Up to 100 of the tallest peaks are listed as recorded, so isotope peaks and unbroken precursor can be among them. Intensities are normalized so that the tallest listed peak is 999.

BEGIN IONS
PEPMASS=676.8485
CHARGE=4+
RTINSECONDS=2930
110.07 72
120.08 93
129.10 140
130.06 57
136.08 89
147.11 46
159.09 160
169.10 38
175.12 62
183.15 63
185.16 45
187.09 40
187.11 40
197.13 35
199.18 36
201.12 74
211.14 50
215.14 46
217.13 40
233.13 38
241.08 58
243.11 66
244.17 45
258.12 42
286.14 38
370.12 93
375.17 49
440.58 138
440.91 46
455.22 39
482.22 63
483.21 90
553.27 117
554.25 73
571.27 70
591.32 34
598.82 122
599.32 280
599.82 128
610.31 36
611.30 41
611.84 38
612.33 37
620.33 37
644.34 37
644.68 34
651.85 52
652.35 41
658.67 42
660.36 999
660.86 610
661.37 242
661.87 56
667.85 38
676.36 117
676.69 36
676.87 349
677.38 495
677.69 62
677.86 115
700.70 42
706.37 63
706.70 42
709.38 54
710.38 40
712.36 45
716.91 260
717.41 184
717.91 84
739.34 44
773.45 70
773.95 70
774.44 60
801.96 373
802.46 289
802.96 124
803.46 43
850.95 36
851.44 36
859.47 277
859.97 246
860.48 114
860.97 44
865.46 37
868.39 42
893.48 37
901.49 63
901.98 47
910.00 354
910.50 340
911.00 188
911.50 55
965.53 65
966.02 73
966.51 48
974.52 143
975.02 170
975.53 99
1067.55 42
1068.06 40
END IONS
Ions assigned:
110.07  Imm-H
159.09  Imm-W
175.12  y1
183.15  int(LP-CO)
211.14  int(LP)
241.08  b2-NH3
258.12  int(AW)
286.14  int(DGL)
370.12  b3-NH3
440.58  y11+++
440.91  y11+++ isotope
482.22  b4-H2O
483.21  b4-NH3
553.27  b5-H2O
554.25  b5-NH3
571.27  b5
611.84  y10++
612.33  y10++ isotope
651.85  y11-NH3++
652.35  y11-NH3++ isotope
660.36  y11++
660.86  y11++ isotope
661.37  y11++ 2nd isotope
661.87  y11++ 3rd isotope
716.91  y12++
717.41  y12++ isotope
717.91  y12++ 2nd isotope
739.34  b6-H2O
773.45  y13++
773.95  y13++ isotope
801.96  y14++
802.46  y14++ isotope
802.96  y14++ 2nd isotope
803.46  y14++ 3rd isotope
850.95  y15-NH3++
859.47  y15++
859.97  y15++ isotope
860.48  y15++ 2nd isotope
860.97  y15++ 3rd isotope
868.39  b7-H2O
910.00  y16++
910.50  y16++ isotope
911.00  y16++ 2nd isotope
911.50  y16++ 3rd isotope
974.52  y17++
975.02  y17++ isotope
975.53  y17++ 2nd isotope
1067.55  y18++
1068.06  y18++ isotope
Best match: QEELAWETDGLLPLERQLHEAAR [very high, 99%]
Modifications: none
Molecular formula: C118H186N34O39
Precursor mass error: +1.2 ppm
Share of listed intensity explained: 65%
Bonds covered: 10 of 22

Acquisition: Recorded for this sample: run type: standard. Fragmented by HCD. Sample: chemically synthesised peptides.